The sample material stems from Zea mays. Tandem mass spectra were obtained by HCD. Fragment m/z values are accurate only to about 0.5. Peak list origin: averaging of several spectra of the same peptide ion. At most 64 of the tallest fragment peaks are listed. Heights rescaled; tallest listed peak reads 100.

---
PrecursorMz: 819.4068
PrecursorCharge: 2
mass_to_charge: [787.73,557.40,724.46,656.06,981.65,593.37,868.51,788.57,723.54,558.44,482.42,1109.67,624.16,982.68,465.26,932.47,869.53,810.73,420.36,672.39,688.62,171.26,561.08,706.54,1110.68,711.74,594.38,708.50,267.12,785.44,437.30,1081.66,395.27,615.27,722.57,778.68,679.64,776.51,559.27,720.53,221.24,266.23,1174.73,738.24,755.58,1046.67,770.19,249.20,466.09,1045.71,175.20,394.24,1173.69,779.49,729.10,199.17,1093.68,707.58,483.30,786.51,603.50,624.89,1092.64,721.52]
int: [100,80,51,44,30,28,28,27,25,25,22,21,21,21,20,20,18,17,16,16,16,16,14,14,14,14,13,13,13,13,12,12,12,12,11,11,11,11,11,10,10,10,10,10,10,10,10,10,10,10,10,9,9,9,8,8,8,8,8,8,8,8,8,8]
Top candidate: VVEHQIM[Oxidation]LDHSTGR
Estimated probability: 99%
Monoisotopic mass: 1636.7991 Da
Assigned peaks: {"a2": 171.26, "y1": 175.20, "b2": 199.17, "y4": 420.36, "a4": 437.30, "b4": 465.26, "y5": 557.40, "y5 13C": 558.44, "b5": 593.37, "b5 13C": 594.38, "y11++": 656.06, "y6": 672.39, "b6": 706.54, "b6 13C": 707.58, "y12++": 720.53, "y13++": 770.19, "y7": 785.44, "y7 13C": 786.51, "precursor-H2O++": 810.73, "y8": 932.47, "y9": 1045.71, "b9": 1081.66, "y10": 1173.69}